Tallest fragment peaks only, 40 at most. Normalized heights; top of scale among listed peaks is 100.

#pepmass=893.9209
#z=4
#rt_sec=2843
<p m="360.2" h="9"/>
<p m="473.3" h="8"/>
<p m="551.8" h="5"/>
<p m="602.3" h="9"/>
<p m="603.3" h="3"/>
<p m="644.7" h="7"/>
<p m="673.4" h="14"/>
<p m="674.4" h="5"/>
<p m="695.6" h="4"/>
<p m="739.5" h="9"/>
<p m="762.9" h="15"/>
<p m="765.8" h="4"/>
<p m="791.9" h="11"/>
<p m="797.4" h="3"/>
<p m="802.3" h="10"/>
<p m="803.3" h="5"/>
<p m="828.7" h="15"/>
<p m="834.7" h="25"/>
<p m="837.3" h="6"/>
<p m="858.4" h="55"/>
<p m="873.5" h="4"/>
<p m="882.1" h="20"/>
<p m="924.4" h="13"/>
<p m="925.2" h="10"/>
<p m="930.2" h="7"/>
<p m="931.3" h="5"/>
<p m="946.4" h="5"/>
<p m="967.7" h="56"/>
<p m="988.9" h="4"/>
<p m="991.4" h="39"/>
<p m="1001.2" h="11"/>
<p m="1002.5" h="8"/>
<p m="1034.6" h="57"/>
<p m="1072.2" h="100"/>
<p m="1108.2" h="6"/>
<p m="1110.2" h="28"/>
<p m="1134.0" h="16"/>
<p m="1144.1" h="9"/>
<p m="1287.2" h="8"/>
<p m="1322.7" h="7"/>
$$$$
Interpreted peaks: 360.2 is y3+ +NAR, 473.3 is y4+ +I, 602.3 is y5+ +E, 673.4 is y6+ +A, 802.3 is y7+ +E, 1001.2 is y9+ +AQ, 1072.2 is y10+ +A, 765.8 is b9++, 1034.6 is b14++, 1108.2 is b15++ +M[+15.9949], 762.9 is b16+++ +A, 791.9 is b17+++ +S, 834.7 is b18+++ +Q, 858.4 is b19+++ +A, 924.4 is b21+++ +AQ, 967.7 is b22+++ +E, 991.4 is b23+++ +A, 1110.2 is b26+++ +EIN, 882.1 is y17-H2O++ or b20+++, 603.3 is y5+ isotope, 674.4 is y6+ isotope, 803.3 is y7+ isotope
Rank 1: [+229.1629]-RK[+229.1629]QDDADQDMMM[+15.9949]AGM[+15.9949]ASQAAQEAEINAR (very low); or [+229.1629]-RK[+229.1629]QDDADQDMM[+15.9949]MAGM[+15.9949]ASQAAQEAEINAR (very low); or [+229.1629]-RK[+229.1629]QDDADQDM[+15.9949]MMAGM[+15.9949]ASQAAQEAEINAR (very low); or [+229.1629]-RK[+229.1629]QDDADQDMM[+15.9949]M[+15.9949]AGMASQAAQEAEINAR (very low)
Too few site-determining ions to place the modification firmly.
Measured neutral mass: 3571.654 Da

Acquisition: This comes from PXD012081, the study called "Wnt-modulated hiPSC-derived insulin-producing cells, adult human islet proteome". Sample: Homo sapiens. Experimental condition: run type: fraction series; material: hiPSC-derived pancreatic endocrine cells and adult pancreatic islets (mixed in TMT pool); extract: basic pH reversed-phase peptide fraction. The peptides come from proteins digested with trypsin. Instrument: Orbitrap Fusion, CID. Fragment tolerance: 0.5 m/z.